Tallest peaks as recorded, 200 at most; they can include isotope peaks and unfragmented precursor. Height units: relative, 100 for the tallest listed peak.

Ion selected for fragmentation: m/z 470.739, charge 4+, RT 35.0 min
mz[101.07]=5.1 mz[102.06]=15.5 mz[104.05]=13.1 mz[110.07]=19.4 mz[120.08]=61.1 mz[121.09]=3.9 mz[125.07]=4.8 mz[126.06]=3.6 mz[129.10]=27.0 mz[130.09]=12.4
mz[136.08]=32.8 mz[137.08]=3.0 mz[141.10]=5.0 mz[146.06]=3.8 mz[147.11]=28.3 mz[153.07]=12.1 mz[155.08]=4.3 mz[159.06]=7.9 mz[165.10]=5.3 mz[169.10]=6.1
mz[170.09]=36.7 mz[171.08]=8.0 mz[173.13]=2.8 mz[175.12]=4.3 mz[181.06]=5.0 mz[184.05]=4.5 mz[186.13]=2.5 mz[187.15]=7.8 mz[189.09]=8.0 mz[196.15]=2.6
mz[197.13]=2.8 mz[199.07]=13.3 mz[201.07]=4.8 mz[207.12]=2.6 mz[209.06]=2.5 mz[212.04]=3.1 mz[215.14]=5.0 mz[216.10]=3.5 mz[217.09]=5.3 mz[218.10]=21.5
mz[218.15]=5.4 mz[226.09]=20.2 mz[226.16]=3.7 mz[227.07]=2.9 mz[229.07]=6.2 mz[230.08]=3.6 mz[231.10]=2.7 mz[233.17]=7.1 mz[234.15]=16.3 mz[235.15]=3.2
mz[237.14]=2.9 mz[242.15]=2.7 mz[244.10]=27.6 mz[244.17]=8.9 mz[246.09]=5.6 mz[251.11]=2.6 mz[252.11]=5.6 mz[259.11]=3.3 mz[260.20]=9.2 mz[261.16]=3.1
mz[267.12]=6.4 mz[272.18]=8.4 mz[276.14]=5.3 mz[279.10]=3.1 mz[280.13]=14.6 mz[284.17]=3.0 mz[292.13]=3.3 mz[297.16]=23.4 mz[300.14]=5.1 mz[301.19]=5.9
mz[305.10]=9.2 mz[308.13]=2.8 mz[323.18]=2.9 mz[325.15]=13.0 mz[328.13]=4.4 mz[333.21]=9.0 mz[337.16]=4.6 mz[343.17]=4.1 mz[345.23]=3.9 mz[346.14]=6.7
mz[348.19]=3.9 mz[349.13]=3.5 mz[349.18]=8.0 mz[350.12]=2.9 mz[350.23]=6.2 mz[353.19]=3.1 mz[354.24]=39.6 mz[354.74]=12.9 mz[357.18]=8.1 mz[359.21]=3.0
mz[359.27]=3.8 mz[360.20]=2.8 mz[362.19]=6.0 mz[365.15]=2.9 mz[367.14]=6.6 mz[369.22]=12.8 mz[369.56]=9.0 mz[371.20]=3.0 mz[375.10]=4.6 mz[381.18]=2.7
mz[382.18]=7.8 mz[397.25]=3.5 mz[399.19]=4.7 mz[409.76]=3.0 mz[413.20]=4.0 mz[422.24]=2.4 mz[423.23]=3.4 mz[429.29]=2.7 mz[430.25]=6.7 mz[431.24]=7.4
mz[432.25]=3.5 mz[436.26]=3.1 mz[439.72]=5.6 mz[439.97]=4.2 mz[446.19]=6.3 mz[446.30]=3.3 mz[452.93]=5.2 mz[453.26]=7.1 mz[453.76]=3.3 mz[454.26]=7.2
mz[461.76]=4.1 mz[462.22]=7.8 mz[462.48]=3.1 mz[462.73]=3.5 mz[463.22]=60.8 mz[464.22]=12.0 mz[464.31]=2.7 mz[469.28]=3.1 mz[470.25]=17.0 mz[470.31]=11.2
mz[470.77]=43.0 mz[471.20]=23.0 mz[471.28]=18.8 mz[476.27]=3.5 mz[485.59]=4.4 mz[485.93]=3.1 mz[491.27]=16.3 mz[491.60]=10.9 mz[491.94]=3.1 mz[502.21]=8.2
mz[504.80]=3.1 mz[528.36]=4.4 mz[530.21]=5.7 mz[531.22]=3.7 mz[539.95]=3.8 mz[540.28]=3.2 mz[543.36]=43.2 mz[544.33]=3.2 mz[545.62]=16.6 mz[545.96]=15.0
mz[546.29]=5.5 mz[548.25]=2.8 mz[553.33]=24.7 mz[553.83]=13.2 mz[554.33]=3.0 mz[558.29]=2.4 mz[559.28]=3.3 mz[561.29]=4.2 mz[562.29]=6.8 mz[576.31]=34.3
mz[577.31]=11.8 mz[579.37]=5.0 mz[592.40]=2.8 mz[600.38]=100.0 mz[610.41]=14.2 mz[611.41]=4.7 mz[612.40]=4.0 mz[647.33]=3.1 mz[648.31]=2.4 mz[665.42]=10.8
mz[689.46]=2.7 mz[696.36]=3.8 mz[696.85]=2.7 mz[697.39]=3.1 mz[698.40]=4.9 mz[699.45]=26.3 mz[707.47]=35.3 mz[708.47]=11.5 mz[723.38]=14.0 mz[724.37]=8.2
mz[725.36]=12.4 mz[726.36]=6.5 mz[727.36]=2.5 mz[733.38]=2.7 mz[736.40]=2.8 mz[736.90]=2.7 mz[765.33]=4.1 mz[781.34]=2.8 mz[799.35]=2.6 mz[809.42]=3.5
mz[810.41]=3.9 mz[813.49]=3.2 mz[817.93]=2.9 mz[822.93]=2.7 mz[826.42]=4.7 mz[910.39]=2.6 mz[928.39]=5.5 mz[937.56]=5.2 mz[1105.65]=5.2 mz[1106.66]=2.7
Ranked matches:
1. NMYDNHPATEPPRIPK (99%)
Modifications: none | Chemical formula: C82H126N24O25S | Calculated mass: 1878.9047 Da | Bond coverage: 10 of 15
Identified fragments: 147.11 -> y1 | 244.17 -> y2 | 610.41 -> y5 | 707.47 -> y6 | 354.24 -> y6++ | 937.56 -> y8 | 504.80 -> y9++ | 1105.65 -> y10 | 553.33 -> y10++ | 369.22 -> y10+++ | 452.93 -> y12+++ | 736.40 -> y13++ | 491.27 -> y13+++ | 817.93 -> y14++ | 545.62 -> y14+++ | 246.09 -> b2 | 129.10 -> y1-H2O | 130.09 -> y1-NH3 | 226.16 -> y2-H2O | 409.76 -> y7-H2O++ | 544.33 -> y10-H2O++ | 809.42 -> y14-NH3++ | 229.07 -> b2-NH3 | 218.10 -> a2 | 367.14 -> internal DNH | 399.19 -> internal PATE | 464.31 -> internal PPRI | 530.21 -> internal YDNH | 102.06 -> immonium E | 104.05 -> immonium M | 110.07 -> immonium H | 136.08 -> immonium Y | 137.08 -> immonium Y iso1 | 354.74 -> y6++ iso1 | 369.56 -> y10+++ iso1 | 453.26 -> y12+++ iso1 | 491.60 -> y13+++ iso1 | 491.94 -> y13+++ iso2 | 545.96 -> y14+++ iso1 | 546.29 -> y14+++ iso2 | 553.83 -> y10++ iso1 | 554.33 -> y10++ iso2 | 708.47 -> y6 iso1 | 736.90 -> y13++ iso1 | 1106.66 -> y10 iso1

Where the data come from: Conditions of this sample: material: bacterial cells; medium: meat simulation medium; time: exponential growth phase. Protease used: trypsin. Acquisition details: instrument Q Exactive HF-X, fragmentation HCD.